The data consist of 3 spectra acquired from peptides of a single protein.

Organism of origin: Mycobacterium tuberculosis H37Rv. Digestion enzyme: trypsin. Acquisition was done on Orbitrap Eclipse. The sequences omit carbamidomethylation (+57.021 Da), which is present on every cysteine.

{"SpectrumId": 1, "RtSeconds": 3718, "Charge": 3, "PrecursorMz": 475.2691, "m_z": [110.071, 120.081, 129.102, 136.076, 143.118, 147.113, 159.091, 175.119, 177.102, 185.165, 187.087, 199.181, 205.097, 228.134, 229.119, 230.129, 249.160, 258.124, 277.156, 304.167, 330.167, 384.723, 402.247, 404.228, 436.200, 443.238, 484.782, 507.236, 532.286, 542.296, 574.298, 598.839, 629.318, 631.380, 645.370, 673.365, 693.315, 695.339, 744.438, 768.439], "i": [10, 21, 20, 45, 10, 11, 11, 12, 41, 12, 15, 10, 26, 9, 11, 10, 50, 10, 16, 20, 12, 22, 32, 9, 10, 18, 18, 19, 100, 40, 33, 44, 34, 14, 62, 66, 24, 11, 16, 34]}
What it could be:
* GGIIDTVHELNKK - almost certain, 99%
Fragment matches:
y10^2 598.839
y9^2 542.296
y6 768.439
y6^2 384.723
y1-18 129.102
y8^2 484.782
y5 631.380
internal IDT 330.167
y1 147.113
imm(H) 110.071
b3 228.134
Probably co-isolated: GFVLGATAGR [z=2] - y1 175.119, b2 205.097, b3 304.167, y4 404.228, y6 532.286, y7 645.370, y8 744.438

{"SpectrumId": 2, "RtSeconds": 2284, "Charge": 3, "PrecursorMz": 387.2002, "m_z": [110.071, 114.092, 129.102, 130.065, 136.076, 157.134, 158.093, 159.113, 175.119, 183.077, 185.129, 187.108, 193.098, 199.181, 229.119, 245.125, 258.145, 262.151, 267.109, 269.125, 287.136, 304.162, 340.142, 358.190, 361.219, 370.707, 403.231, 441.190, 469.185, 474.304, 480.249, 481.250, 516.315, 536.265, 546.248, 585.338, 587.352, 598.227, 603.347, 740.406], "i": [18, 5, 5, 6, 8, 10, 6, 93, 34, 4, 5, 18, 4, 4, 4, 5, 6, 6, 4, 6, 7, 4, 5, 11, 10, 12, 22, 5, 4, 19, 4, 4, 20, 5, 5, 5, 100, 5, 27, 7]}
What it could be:
* AQGYHELVSR - almost certain, 99%
Fragment matches:
y1 175.119
y5 603.347
y4 474.304
imm(H) 110.071
y6^2 370.707
y3 361.219
imm(Y) 136.076
y6 740.406
y2 262.151
y1-17 158.093
y2-17 245.125
y9-17^2 536.265
y5-18 585.338
b2-17 183.077
Probably co-isolated: SVAIVER [z=2] - b2 187.108, b3 258.145, y2 304.162, y3 403.231, y4 516.315, y5 587.352

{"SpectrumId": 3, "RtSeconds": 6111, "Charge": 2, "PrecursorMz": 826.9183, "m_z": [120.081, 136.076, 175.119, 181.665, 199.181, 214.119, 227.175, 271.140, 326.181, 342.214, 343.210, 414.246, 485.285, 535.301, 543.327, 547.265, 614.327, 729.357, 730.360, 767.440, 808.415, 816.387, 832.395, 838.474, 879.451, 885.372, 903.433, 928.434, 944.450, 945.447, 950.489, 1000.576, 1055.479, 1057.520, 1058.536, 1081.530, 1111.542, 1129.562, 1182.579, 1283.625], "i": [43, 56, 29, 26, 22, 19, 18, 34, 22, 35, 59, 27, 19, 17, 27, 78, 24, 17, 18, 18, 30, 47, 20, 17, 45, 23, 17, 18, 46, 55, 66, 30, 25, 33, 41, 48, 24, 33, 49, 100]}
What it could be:
* GGVGVTTMAACIGGVFR - almost certain, 99%
Fragment matches:
y12 1283.625
y9 950.489
y11 1182.579
y10 1081.530
y8 879.451
imm(F) 120.081
b4 271.140
y7 808.415
y1 175.119
b3 214.119
y5 535.301
Probably co-isolated: LLAANAAAAAFYAQALQSDEAAPAR [z=3] - b2 227.175, y3 343.210, y4 414.246, y5 485.285, y6 614.327, y7 729.357, b9 767.440, y8 816.387, b10 838.474, y9 944.450

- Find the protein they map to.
  Probable conserved membrane protein (Rv3888c, O05456).

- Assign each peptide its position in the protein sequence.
  GGVGVTTMAACIGGVFR (99-115), AQGYHELVSR (252-261), GGIIDTVHELNKK (304-316).

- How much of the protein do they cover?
  Coverage = 40/341 residues = 12%.